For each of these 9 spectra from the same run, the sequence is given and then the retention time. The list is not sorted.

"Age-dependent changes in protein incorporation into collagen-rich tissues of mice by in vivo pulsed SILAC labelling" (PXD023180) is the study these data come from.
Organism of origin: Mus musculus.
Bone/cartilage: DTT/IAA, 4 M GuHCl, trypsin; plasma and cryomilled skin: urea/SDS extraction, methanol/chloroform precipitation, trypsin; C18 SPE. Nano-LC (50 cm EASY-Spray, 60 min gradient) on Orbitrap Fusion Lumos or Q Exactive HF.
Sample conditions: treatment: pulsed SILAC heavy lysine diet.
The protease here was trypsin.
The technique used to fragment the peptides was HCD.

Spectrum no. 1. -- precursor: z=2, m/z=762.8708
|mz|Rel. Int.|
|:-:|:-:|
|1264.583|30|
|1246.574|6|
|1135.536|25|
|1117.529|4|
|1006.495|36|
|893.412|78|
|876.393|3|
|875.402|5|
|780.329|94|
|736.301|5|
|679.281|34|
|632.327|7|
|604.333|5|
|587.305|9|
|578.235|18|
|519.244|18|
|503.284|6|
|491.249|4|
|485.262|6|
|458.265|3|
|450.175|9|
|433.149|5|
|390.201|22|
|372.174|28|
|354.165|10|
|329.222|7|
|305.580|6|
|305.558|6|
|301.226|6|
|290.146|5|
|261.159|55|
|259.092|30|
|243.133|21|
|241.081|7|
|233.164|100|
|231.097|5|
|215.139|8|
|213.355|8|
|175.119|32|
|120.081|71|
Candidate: FLEELLTTQC[Carbamidomethyl]DR
Probability: 99%
Identified fragments: a(2) (233.164), y(6) (780.329), y(7) (893.412), immonium F (120.081), b(2) (261.159), y(8) (1006.495), y(5) (679.281), y(1) (175.119), EE internal (259.092), y(10) (1264.583), LEE internal (372.174), y(9) (1135.536), b(3) (390.201), LE internal (243.133), y(4) (578.235), b(4) (519.244), LEE-H2O internal (354.165), y(3) (450.175), LT internal (215.139), EE-H2O internal (241.081), b(5) (632.327), LEEL internal (485.262), y(10)-H2O (1246.574), y(3)-NH3 (433.149), EE-CO internal (231.097), y(7)-H2O (875.402), a(5) (604.333), y(2) (290.146), y(9)-H2O (1117.529), a(4) (491.249), y(7)-NH3 (876.393)
RT: 55.2 min

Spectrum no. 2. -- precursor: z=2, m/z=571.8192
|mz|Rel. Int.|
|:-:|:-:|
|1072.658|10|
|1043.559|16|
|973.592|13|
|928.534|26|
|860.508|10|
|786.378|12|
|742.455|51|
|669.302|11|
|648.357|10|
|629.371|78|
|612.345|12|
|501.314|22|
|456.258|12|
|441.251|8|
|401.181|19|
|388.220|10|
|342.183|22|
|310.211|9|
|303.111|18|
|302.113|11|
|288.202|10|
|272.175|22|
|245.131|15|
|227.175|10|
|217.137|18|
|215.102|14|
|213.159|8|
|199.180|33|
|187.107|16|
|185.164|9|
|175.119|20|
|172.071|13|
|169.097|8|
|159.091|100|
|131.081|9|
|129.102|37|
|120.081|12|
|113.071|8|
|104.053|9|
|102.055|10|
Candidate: VDWIQNVLR
Probability: 99%
Identified fragments: immonium W (159.091), y(5) (629.371), y(6) (742.455), y(7) (928.534), y(4) (501.314), y(1) (175.119), b(3) (401.181), a(2) (187.107), y(8) (1043.559), b(2) (215.102), y(7)-NH3++ (456.258), y(5)-NH3 (612.345), DW internal (302.113), y(2) (288.202), VL-CO internal (185.164), VL internal (213.159)
RT: 55.7 min

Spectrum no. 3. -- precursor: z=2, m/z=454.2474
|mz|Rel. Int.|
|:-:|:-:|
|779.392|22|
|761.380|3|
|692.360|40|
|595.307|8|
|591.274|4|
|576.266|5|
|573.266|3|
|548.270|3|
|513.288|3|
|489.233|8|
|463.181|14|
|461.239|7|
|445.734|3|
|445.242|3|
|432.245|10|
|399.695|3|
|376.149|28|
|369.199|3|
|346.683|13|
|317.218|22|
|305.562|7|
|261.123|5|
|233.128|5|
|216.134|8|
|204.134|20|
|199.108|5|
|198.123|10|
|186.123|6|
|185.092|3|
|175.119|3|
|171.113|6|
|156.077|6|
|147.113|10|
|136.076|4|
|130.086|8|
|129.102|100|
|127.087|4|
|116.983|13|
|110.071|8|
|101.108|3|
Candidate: KSPYDIGK
Probability: 99%
Identified fragments: y(1)-H2O (129.102), y(6) (692.360), PYD internal (376.149), y(3) (317.218), y(7) (779.392), y(2) (204.134), SPYD internal (463.181), y(6)++ (346.683), y(1) (147.113), y(4) (432.245), b(2)-H2O (198.123), b(2) (216.134), PYDI internal (489.233), y(5) (595.307), y(1)-NH3 (130.086), IG internal (171.113), y(2)-H2O (186.123), PY-CO internal (233.128), b(2)-NH3 (199.108), PY internal (261.123), b(5) (591.274), immonium Y (136.076), a(1) (101.108), precursor-NH3++ (445.734), SP internal (185.092), b(7) (761.380), precursor-H2O++ (445.242), b(5)-H2O (573.266)
RT: 25.9 min

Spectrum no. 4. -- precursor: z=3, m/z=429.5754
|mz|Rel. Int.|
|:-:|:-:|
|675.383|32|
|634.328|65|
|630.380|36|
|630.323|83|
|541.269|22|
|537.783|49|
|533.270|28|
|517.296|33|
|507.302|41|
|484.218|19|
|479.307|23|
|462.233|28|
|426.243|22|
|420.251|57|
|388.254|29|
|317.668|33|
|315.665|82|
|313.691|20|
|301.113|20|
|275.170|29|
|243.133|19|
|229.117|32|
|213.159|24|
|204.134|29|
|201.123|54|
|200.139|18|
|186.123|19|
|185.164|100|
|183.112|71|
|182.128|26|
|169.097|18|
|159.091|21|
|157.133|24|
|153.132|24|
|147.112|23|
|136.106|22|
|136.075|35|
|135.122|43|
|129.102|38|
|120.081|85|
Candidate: VIADNVK[Label:13C(6)]DWSK[Label:13C(6)]
Probability: 99%
Identified fragments: a(2) (185.164), y(9)++ (537.783), y(1)-H2O (135.122), y(5) (675.383), b(2) (213.159), y(1) (153.132), y(3) (426.243), y(1)-NH3 (136.106), y(4) (541.269), immonium W (159.091), ADN internal (301.113)
RT: 33.4 min

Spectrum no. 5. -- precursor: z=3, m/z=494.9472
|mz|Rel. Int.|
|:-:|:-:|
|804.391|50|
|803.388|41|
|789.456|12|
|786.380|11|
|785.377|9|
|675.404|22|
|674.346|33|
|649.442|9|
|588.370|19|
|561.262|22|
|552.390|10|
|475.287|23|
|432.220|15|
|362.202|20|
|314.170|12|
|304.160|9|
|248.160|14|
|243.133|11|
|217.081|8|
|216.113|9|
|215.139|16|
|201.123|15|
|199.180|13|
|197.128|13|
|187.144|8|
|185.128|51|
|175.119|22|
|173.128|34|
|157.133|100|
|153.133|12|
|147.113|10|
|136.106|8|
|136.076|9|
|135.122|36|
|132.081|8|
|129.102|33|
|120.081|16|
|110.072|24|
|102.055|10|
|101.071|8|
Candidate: LLHTQNTSLINTK
Probability: 99%
Identified fragments: y(1)-H2O (129.102), immonium H (110.072), y(4) (475.287), y(6) (675.404), y(3) (362.202), y(5) (588.370), y(2) (248.160), a(2) (199.180), y(1) (147.113), immonium Q (101.071)
RT: 31.8 min

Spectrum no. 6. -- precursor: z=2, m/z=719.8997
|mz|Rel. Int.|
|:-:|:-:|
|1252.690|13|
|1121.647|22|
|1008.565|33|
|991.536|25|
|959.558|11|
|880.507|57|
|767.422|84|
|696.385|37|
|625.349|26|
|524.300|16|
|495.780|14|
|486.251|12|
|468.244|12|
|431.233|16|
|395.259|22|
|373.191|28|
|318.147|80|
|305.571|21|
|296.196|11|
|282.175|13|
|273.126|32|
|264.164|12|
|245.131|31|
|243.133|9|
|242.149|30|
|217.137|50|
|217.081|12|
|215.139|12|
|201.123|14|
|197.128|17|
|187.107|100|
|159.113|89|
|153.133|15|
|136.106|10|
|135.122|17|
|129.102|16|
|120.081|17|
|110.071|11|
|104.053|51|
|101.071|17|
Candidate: SVMLQIAATELEK[Label:13C(6)]
Probability: 99%
Identified fragments: b(2) (187.107), a(2) (159.113), y(7) (767.422), b(3) (318.147), y(8) (880.507), immonium M (104.053), ML-CO internal (217.137), y(6) (696.385), y(9) (1008.565), ML internal (245.131), LQ internal (242.149), MLQ internal (373.191), y(5) (625.349), y(9)-NH3 (991.536), y(10) (1121.647), y(3) (395.259), immonium Q (101.071), y(1)-H2O (135.122), y(4) (524.300), b(4) (431.233), y(1) (153.133), y(9)-H2O++ (495.780), y(11) (1252.690), y(2) (282.175), EL-CO internal (215.139), y(2)-H2O (264.164), y(1)-NH3 (136.106), EL internal (243.133)
RT: 53.8 min

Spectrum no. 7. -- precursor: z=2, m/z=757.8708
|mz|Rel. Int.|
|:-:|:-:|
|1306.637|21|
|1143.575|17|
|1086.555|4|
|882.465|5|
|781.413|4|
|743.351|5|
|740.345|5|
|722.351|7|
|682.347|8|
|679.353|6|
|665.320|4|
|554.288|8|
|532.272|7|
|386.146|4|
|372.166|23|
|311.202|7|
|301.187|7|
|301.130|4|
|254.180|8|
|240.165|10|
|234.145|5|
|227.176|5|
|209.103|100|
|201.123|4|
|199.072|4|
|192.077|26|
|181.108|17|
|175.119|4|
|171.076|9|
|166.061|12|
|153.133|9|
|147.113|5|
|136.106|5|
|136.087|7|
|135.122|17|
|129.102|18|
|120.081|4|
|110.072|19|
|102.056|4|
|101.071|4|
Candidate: AHYGGFTVQNEASK[Label:13C(6)]
Probability: 99%
Identified fragments: b(2) (209.103), b(3) (372.166), y(12) (1306.637), immonium H (110.072), a(2) (181.108), y(11) (1143.575), y(1)-H2O (135.122), y(2) (240.165), y(1) (153.133), y(5) (554.288), y(6) (682.347), y(13)++ (722.351), y(3) (311.202), y(8) (882.465), y(1)-NH3 (136.106), y(10) (1086.555), immonium F (120.081), immonium E (102.056), y(6)-NH3 (665.320), HY internal (301.130), y(7) (781.413), immonium Q (101.071), TV internal (201.123)
RT: 29.8 min

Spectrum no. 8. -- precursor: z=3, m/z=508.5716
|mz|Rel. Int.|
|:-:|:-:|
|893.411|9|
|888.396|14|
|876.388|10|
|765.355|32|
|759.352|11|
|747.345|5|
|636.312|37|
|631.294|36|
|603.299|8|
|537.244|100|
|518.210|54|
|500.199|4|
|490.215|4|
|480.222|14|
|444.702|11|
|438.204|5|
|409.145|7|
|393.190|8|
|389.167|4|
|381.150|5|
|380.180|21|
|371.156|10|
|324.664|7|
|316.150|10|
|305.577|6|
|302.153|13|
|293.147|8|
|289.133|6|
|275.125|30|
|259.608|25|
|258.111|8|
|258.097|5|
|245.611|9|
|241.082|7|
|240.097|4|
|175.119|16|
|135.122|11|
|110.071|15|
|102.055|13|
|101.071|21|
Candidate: HHNEIQEVGSSMR
Probability: 99%
Identified fragments: y(5) (537.244), b(4) (518.210), y(6) (636.312), b(5) (631.294), y(7) (765.355), b(2) (275.125), b(4)++ (259.608), b(6)++ (380.180), immonium Q (101.071), y(1) (175.119), immonium H (110.071), y(4) (480.222), b(7) (888.396), immonium E (102.055), b(6) (759.352), b(7)++ (444.702), y(8)-NH3 (876.388), b(3)-H2O (371.156), b(5)++ (316.150), y(8) (893.411), a(5) (603.299), y(3) (393.190), y(2)-NH3 (289.133), HNE internal (381.150), y(8)-H2O++ (438.204), y(7)-H2O (747.345), b(4)-H2O (500.199), b(3) (389.167), a(4) (490.215)
RT: 26.8 min

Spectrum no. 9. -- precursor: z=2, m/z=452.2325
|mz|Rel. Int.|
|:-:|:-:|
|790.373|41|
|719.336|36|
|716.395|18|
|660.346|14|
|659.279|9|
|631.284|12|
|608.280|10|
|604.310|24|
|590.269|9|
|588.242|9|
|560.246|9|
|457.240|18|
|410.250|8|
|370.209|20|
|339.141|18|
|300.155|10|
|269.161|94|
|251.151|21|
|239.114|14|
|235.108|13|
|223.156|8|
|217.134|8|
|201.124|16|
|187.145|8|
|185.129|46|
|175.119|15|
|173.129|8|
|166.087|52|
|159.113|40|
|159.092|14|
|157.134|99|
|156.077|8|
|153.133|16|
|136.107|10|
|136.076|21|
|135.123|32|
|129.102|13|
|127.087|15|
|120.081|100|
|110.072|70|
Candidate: IADFSTHL
Probability: 99%
Identified fragments: immonium F (120.081), a(2) (157.134), y(2) (269.161), immonium H (110.072), b(2) (185.129), y(7) (790.373), y(6) (719.336), y(5) (604.310), y(2)-H2O (251.151), y(3) (370.209), y(4) (457.240), TH internal (239.114), FS internal (235.108), b(3) (300.155)
RT: 42.4 min